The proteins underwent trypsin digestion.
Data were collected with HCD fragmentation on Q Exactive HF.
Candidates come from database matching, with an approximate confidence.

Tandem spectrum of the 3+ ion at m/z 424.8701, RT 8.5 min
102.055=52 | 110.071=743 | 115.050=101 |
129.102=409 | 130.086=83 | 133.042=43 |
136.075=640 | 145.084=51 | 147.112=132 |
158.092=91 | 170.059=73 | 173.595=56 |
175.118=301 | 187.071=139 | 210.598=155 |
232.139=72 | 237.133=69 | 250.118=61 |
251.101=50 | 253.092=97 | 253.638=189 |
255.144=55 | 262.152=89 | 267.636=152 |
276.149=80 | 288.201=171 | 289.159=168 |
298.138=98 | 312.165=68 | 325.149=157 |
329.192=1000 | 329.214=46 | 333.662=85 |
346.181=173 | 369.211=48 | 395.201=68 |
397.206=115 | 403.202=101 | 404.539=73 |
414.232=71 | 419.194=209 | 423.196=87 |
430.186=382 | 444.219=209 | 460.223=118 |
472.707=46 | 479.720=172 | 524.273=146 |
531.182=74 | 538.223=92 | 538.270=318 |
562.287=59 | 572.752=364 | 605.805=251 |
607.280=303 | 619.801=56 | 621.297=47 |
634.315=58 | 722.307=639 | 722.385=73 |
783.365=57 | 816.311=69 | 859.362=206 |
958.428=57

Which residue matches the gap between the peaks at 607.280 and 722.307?
The difference is 115.027, which corresponds to aspartate (D), residue mass 115.027.

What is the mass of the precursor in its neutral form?
1271.588 Da, obtained as 3 × (m/z − 1.00728).

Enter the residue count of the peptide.
Peptide length = 11 residues.

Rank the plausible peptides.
{"KGEVHDYDGPR": "very high"}

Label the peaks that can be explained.
102.055 [Imm-E]; 110.071 [Imm-H]; 136.075 [Imm-Y]; 158.092 [y1-NH3]; 175.118 [y1]; 187.071 [GE internal]; 237.133 [VH internal]; 253.092 [HD internal]; 255.144 [y2-NH3]; 267.636 [b5-NH3²⁺]; 276.149 [b5²⁺]; 298.138 [b3-NH3]; 312.165 [y3-NH3]; 325.149 [b6-NH3²⁺]; 329.192 [y3]; 333.662 [b6²⁺]; 397.206 [b4-NH3]; 414.232 [b4]; 419.194 [precursor-NH3³⁺]; 423.196 [GEVH internal]; 430.186 [y7²⁺]; 444.219 [y4]; 472.707 [b8²⁺]; 479.720 [y8²⁺]; 531.182 [HDYD internal]; 572.752 [y10²⁺]; 607.280 [y5]; 722.307 [y6]; 859.362 [y7]; 958.428 [y8]